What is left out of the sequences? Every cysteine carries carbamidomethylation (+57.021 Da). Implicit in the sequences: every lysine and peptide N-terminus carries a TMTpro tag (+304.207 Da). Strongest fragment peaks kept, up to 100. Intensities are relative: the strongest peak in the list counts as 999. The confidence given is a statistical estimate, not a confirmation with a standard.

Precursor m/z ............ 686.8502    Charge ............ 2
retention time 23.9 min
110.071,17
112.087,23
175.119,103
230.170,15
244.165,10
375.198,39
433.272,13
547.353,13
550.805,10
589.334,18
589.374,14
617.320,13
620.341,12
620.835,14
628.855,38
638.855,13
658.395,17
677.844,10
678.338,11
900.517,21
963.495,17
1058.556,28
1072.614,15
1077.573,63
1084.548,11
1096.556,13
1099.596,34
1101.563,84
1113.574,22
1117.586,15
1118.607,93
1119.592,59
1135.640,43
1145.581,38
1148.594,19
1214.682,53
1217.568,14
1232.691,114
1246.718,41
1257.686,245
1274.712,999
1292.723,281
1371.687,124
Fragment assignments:
- 112.087: immonium R-NH3
- 175.119: y1
- 375.198: y3
- 433.272: b1
- 550.805: b7-H3PO4²⁺
- 589.374: b2
- 617.320: y5
- 658.395: b3-H3PO4
- 677.844: precursor-H2O²⁺
- 678.338: precursor-NH3²⁺
- 900.517: b5-H3PO4
Peptide: QRS(+79.97)IEAER (0.90)
Molecular formula: C47[13C]7H95N16[15N]2O21P | Monoisotopic mass: 1371.6832 Da | Protein: Intersectin-1 (Itsn1, Q9WVE9) | Residues: 621-628 | Protein's organism: Rattus norvegicus | Neutral mass: 1371.686 Da | Order not fixed by the main ion series: I4-E5, A6-E7

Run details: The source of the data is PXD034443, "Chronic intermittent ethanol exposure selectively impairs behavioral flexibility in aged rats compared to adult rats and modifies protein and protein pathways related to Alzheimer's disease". organism=Rattus norvegicus. Protease: trypsin. MS/MS acquired on Q Exactive HF.